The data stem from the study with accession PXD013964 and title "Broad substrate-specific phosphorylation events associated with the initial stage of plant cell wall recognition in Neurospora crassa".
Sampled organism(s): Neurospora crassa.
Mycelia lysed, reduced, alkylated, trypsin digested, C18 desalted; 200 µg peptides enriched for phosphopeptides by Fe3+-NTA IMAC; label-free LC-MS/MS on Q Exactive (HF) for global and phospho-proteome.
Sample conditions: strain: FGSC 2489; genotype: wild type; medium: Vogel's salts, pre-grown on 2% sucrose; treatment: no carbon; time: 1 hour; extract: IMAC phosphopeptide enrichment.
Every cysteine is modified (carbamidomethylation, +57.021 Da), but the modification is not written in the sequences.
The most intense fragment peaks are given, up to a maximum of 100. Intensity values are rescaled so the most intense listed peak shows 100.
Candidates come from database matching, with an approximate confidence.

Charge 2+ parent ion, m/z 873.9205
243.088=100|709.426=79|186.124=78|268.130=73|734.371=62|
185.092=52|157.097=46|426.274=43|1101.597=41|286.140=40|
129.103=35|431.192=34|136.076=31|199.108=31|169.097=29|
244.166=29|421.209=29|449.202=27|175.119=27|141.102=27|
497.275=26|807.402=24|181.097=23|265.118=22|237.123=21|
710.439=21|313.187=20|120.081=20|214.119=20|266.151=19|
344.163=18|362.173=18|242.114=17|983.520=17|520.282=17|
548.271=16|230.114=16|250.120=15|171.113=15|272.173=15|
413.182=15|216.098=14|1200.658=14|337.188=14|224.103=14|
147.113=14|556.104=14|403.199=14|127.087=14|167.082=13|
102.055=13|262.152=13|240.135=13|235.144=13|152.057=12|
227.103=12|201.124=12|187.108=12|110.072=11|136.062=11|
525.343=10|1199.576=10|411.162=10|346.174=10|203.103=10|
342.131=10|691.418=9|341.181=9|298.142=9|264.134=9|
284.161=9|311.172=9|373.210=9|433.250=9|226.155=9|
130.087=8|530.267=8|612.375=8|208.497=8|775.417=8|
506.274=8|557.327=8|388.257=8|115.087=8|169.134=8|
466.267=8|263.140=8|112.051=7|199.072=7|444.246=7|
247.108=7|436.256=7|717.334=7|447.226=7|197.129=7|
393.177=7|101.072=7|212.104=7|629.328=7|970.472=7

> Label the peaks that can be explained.
147.113 = y1+ +K, 244.166 = y2+ +P, 411.162 = y3+ +S(ph), 807.402 = y7+, 970.472 = y8+ +Y, 1199.576 = y10+ +TQ, 185.092 = b2+ +SP, 286.140 = b3+ +T, 449.202 = b4+ +Y, 548.271 = b5+ +V, 129.103 = y1-H2O+, 130.087 = y1-NH3+, 226.155 = y2-H2O+, 313.187 = y3-H3PO4+, 426.274 = y4-H3PO4+, 525.343 = y5-H3PO4+, 612.375 = y6-H3PO4+, 709.426 = y7-H3PO4+, 1101.597 = y10-H3PO4+, 1200.658 = y11-H3PO4+, 167.082 = b2-H2O+, 268.130 = b3-H2O+, 431.192 = b4-H2O+, 530.267 = b5-H2O+, 157.097 = a2+, 421.209 = a4+, 520.282 = a5+, 266.151 = internal PSV-H2O, 284.161 = internal PSV, 344.163 = internal PTY-H2O, 362.173 = internal PTY, 393.177 = internal TQY, 447.226 = internal YPSV, 101.072 = imm Q, 136.076 = imm Y, 710.439 = y7-H3PO4+ M+1

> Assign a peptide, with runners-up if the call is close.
{"SPTYVTQYPSVLS(ph)PK": 0.99}

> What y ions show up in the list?
y1, y2, y3, y7, y8 and y10.

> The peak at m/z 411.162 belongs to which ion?
That peak, m/z 411.162, is y3+: the last 3 residues (SPK), charge 1+.